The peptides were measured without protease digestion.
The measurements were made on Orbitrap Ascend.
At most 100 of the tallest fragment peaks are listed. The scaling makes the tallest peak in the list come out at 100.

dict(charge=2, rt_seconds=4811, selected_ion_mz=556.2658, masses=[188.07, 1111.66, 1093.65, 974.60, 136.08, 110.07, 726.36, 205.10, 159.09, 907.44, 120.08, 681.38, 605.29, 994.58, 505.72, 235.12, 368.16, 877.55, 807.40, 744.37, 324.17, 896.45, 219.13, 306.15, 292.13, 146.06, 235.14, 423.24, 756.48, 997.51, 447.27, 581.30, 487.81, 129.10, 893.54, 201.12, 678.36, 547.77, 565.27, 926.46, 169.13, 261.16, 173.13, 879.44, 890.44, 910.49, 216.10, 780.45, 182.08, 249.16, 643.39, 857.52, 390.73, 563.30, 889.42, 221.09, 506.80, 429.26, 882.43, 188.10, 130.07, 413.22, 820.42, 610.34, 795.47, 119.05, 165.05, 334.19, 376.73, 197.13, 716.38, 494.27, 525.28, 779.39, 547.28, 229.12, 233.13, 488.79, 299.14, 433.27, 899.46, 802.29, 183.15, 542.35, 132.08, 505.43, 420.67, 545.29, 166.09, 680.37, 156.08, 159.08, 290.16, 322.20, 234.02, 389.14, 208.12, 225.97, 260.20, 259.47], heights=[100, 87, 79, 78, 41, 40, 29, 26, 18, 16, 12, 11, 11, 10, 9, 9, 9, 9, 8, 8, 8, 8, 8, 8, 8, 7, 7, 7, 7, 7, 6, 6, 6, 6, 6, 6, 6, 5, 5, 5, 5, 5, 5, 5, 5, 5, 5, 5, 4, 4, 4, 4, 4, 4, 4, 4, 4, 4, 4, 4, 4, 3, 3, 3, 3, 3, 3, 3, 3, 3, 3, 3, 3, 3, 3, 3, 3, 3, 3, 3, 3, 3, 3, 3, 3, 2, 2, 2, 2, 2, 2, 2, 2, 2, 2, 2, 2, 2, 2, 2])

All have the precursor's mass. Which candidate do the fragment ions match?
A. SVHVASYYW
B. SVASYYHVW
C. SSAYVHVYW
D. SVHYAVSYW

Answer: A

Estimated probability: 99%
What each peak is: 110.07 (imm H) | 136.08 (imm Y) | 159.09 (imm W) | 205.10 (y1) | 324.17 (b3) | 368.16 (y2) | 423.24 (b4) | 494.27 (b5) | 563.30 (b6-H2O) | 581.30 (b6) | 726.36 (b7-H2O) | 744.37 (b7) | 879.44 (a8) | 889.42 (b8-H2O) | 907.44 (b8)
Likely co-fragmented peptide: HPYRLILTV, charge 2, m/z 556.34; its peaks: 219.13 (y2) | 235.12 (b2) | 780.45 (b6) | 877.55 (y7) | 893.54 (b7) | 974.60 (y8) | 994.58 (b8)